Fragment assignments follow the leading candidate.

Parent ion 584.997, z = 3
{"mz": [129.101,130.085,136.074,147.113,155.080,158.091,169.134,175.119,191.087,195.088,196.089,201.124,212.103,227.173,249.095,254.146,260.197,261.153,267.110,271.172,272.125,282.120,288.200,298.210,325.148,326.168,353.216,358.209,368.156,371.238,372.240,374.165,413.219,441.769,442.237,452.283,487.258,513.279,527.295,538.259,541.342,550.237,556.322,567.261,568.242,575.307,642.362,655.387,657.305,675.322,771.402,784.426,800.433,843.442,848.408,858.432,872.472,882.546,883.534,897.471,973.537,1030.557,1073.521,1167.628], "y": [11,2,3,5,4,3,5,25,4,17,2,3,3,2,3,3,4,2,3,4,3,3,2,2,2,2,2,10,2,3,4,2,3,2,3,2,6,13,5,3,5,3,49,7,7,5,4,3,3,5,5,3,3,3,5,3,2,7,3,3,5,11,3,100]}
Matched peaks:
| m/z | ion |
|---|---|
| 147.11 | y1 +K |
| 261.15 | y3 +GG |
| 882.55 | y10 |
| 441.77 | y10(2+) |
| 267.11 | b2 +EH |
| 368.16 | b3 +T |
| 538.26 | b5 +VA |
| 675.32 | b6 +H |
| 129.10 | y1-H2O |
| 130.09 | y1-NH3 |
| 249.10 | b2-H2O |
| 657.31 | b6-H2O |
Putative IDs:
- EHTVAHPVPGVVVVAGGK: 90%
Explained intensity: 11%; Bonds covered: 7 of 17; Protein match: Glycerol-3-phosphate dehydrogenase (glpD1, A0ABY3Z5Z3); Stretches of unproven order: E1-H2, V4-A5, P7-V8, P9-A15

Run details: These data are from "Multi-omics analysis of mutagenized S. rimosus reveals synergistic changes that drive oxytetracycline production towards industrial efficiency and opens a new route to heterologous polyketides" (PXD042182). The sample material stems from Streptomyces rimosus subsp. rimosus. Experimental condition: material: cells. Protease: trypsin. The measurements were made on Q Exactive HF. Peaks come from MaxQuant's processed lists, in which most multiply charged fragments are given as 1+.